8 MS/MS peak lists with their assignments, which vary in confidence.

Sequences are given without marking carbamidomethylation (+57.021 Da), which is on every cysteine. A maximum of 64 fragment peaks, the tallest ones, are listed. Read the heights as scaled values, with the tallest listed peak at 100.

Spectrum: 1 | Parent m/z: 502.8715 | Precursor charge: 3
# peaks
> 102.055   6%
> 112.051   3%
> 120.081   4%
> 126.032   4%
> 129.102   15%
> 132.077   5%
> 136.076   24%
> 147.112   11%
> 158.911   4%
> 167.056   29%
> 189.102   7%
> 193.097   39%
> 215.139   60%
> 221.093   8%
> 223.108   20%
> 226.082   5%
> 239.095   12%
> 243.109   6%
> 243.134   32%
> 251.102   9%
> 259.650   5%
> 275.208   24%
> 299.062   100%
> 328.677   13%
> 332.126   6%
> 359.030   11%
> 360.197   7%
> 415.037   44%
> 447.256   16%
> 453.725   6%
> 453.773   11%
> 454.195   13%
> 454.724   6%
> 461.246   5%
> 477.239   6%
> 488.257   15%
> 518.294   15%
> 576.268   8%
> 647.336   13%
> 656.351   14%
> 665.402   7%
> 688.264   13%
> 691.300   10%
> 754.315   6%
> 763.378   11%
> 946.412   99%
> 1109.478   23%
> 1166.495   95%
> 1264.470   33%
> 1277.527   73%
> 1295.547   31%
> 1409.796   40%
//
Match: LEGYDS(ph)DEAGDKK, probability 95% / LEGY(ph)DSDEAGDKK, probability 5%
The fragments leave the site open.
Stretches of unproven order: L1-E2, G3-D7, G10-D11
Explained peaks (top candidate):
* 102.055 = immonium E
* 129.102 = y1-18
* 136.076 = immonium Y
* 147.112 = y1
* 193.097 = internal-GY-28
* 215.139 = a2
* 221.093 = internal-GY
* 243.134 = b2
* 259.650 = y5^2
* 275.208 = y2
* 447.256 = y4
* 518.294 = y5
* 647.336 = y6
* 946.412 = y9-98
* 1109.478 = y10-98
* 1166.495 = y11-98
* 1264.470 = y11
* 1295.547 = y12-98

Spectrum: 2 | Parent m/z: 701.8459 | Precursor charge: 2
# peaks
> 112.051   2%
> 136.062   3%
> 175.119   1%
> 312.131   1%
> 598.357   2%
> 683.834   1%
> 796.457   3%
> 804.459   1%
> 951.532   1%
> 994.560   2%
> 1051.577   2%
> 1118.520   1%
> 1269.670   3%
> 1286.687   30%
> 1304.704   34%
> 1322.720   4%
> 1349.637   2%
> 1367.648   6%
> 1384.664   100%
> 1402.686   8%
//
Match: QRS(ph)FSTASIVAR, probability 85%
Stretches of unproven order: Q1-R2, S5-A11
Explained peaks:
* 175.119 = y1
* 598.357 = y6-18
* 804.459 = y8
* 951.532 = y9
* 1118.520 = y10
* 1402.686 = prec

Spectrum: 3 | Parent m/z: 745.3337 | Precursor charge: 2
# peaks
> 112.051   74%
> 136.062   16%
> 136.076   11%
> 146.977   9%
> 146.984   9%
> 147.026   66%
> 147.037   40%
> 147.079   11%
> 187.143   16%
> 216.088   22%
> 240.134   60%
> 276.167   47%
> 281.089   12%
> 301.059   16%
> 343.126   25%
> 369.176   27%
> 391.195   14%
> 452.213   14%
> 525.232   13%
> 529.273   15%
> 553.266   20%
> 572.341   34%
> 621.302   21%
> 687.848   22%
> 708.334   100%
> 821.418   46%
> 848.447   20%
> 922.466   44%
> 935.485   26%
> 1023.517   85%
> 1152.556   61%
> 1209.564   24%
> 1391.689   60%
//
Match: S(ph)LGETTISMVDTR, probability 99%
Stretches of unproven order: S1-L2, M9-V10, T12-R13
Explained peaks:
* 240.134 = b3-98
* 276.167 = y2
* 281.089 = b2
* 369.176 = b4-98
* 391.195 = y3
* 621.302 = y5
* 708.334 = y6
* 821.418 = y7
* 922.466 = y8
* 1023.517 = y9
* 1152.556 = y10

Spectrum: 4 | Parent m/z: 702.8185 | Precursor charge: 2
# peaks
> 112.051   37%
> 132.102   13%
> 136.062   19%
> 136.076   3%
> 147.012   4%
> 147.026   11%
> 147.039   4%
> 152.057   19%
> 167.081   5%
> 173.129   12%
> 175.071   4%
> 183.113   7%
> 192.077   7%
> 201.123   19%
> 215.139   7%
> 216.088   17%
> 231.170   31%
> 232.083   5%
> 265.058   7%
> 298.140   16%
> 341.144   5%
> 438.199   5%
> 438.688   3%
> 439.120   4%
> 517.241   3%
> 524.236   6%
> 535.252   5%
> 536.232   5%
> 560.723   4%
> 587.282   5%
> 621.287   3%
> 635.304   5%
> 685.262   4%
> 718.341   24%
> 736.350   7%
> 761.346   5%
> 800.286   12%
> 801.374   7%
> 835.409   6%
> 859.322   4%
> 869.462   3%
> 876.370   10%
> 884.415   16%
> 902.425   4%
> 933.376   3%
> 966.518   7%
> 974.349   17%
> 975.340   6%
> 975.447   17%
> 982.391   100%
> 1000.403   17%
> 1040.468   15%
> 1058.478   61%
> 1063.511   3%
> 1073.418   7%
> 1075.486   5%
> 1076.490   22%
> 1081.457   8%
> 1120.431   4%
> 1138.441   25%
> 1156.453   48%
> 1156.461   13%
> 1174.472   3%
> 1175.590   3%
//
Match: SSPS(ph)PPPEDVTVI, probability 90%
Stretches of unproven order: P3-S4, P6-E8
Explained peaks:
* 132.102 = y1
* 175.071 = b2
* 231.170 = y2
* 341.144 = b4-98
* 438.199 = b5-98
* 439.120 = b4
* 535.252 = b6-98
* 536.232 = internal-PPPED
* 635.304 = internal-PPPEDV
* 685.262 = internal-PS(ph)PPPE
* 761.346 = b8-98
* 859.322 = b8
* 869.462 = y8
* 876.370 = b9-98
* 966.518 = y9
* 974.349 = b9
* 975.447 = b10-98
* 1073.418 = b10
* 1076.490 = b11-98
* 1156.453 = b11-18
* 1174.472 = b11

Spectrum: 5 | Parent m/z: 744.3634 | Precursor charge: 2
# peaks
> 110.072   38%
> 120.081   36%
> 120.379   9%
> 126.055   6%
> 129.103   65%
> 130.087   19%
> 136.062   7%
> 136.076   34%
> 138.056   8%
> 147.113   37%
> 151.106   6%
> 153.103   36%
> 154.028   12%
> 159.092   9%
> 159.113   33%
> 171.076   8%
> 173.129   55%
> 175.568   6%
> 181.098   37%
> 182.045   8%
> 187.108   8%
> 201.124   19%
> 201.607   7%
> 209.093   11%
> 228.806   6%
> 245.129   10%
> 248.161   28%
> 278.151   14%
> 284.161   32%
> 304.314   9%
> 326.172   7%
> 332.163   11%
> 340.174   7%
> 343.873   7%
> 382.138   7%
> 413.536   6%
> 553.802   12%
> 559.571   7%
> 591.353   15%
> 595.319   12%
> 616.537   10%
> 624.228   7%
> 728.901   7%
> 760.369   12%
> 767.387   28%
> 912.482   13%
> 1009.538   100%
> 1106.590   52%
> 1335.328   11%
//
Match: SLT(ph)PPSFSPFVTK, probability 98%
Stretches of unproven order: S1-L2, S6-S8, P9-V11
Explained peaks:
* 120.081 = immonium F
* 129.103 = y1-18
* 130.087 = y1-17
* 147.113 = y1
* 173.129 = a2
* 201.124 = b2
* 245.129 = internal-PF
* 248.161 = y2
* 284.161 = b3-98
* 332.163 = internal-PSF
* 382.138 = b3
* 553.802 = y10^2
* 591.353 = y5
* 595.319 = y11-98^2
* 912.482 = y8
* 1009.538 = y9
* 1106.590 = y10

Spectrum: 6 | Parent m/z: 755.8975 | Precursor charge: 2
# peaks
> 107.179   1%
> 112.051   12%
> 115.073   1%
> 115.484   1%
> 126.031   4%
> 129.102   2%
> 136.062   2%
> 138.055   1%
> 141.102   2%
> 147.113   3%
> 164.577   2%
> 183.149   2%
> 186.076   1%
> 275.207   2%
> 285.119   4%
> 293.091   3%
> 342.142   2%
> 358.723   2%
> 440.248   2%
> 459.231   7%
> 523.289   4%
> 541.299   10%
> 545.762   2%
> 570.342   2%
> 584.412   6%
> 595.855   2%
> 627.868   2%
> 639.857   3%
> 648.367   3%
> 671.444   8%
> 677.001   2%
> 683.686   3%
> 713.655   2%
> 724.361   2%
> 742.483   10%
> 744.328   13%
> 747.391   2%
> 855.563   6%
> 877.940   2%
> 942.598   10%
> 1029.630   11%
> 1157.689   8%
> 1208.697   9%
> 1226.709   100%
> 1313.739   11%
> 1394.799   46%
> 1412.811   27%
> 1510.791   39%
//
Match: VS(ph)SQSSLASPVLKK, probability 50% / VSS(ph)QSSLASPVLKK, probability 45%
The fragments leave the site open.
Explained peaks (top candidate):
* 129.102 = y1-18
* 147.113 = y1
* 275.207 = y2
* 570.342 = y11-18^2
* 584.412 = y5
* 671.444 = y6
* 742.483 = y7
* 747.391 = prec-17^2
* 855.563 = y8
* 942.598 = y9
* 1029.630 = y10
* 1157.689 = y11
* 1226.709 = y12-18
* 1313.739 = y13-98
* 1510.791 = prec

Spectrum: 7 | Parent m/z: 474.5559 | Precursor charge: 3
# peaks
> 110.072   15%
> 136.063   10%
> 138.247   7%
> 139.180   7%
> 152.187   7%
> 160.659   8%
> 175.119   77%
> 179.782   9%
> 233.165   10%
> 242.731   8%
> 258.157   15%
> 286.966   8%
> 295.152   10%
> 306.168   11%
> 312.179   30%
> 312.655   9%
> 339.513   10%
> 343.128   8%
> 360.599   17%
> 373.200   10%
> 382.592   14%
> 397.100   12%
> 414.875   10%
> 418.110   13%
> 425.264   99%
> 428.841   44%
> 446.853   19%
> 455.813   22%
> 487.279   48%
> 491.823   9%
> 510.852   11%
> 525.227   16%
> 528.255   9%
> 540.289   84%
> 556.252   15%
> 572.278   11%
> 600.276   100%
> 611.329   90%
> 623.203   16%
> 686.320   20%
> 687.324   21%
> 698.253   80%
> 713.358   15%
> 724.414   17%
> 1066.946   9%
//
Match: RTS(ph)SGELADIHR, probability 55% / RTSS(ph)GELADIHR, probability 40%
The fragments leave the site open.
Explained peaks (top candidate):
* 110.072 = immonium H
* 175.119 = y1
* 258.157 = b2
* 295.152 = y2-17
* 306.168 = y5^2
* 312.179 = y2
* 425.264 = y3
* 540.289 = y4
* 600.276 = b6-98
* 611.329 = y5
* 698.253 = b6
* 713.358 = b7-98
* 724.414 = y6

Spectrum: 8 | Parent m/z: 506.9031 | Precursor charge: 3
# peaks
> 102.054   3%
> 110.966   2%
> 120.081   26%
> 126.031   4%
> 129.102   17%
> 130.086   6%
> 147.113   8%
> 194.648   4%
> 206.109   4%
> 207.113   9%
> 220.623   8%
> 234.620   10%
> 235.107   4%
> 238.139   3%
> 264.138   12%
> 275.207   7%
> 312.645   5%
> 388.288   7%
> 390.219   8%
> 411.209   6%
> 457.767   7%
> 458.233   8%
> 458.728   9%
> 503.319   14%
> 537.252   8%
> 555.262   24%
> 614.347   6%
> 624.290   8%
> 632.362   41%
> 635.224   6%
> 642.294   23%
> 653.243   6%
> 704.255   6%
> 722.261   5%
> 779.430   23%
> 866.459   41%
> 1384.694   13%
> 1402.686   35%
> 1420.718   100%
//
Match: RANS(ph)GSSFEDLKK, probability 98%
Stretches of unproven order: R1-S6
Explained peaks:
* 102.054 = immonium E
* 120.081 = immonium F
* 129.102 = y1-18
* 130.086 = y1-17
* 147.113 = y1
* 194.648 = y3^2
* 206.109 = b4-98^2
* 207.113 = internal-SF-28
* 234.620 = b5-98^2
* 235.107 = internal-SF
* 275.207 = y2
* 388.288 = y3
* 390.219 = y6^2
* 411.209 = b4-98
* 503.319 = y4
* 555.262 = b6-98
* 614.347 = y5-18
* 632.362 = y5
* 635.224 = b6-18
* 642.294 = b7-98
* 653.243 = b6
* 722.261 = b7-18
* 779.430 = y6
* 866.459 = y7

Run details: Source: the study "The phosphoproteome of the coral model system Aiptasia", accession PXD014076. Organism(s): Exaiptasia diaphana. The digesting enzyme was trypsin. Fragments with a clear isotope pattern were recalculated as singly charged ions.